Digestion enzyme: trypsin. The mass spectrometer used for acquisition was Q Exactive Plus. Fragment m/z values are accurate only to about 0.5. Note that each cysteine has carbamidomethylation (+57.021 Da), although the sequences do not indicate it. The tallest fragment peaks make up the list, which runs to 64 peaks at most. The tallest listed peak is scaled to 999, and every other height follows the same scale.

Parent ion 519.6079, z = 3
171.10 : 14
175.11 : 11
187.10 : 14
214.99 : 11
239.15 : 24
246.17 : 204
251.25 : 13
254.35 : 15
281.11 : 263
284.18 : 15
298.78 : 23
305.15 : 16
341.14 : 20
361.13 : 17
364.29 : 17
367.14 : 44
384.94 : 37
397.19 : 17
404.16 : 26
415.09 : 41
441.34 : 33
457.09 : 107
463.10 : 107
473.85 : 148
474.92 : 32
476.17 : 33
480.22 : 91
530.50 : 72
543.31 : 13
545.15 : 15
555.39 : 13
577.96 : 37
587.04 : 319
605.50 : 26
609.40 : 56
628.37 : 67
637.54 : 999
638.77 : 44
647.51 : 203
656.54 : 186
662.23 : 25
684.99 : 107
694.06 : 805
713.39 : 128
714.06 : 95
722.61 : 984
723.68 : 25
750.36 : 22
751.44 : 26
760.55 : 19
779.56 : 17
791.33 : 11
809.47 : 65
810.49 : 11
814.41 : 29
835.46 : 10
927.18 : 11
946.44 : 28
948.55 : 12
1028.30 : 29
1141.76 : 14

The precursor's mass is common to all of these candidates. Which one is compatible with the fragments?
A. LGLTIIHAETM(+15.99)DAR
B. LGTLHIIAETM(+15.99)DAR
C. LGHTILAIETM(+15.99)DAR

The answer is A.

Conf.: 0.99
Peak assignments: 637.54 is y11 2+; 722.61 is y13 2+; 694.06 is y12 2+; 587.04 is y10 2+; 246.17 is y2; 647.51 is b12-H2O 2+; 656.54 is b12 2+; 473.85 is y8 2+; 713.39 is y13-H2O 2+; 684.99 is y12-H2O 2+; 457.09 is y12-H2O 3+; 463.10 is y12 3+; 480.22 is b5-H2O; 530.50 is y9 2+; 628.37 is y11-H2O 2+; 809.47 is y7; 609.40 is y5; 367.14 is b4-H2O; 577.96 is y10-H2O 2+; 946.44 is y8; 810.49 is y7 isotope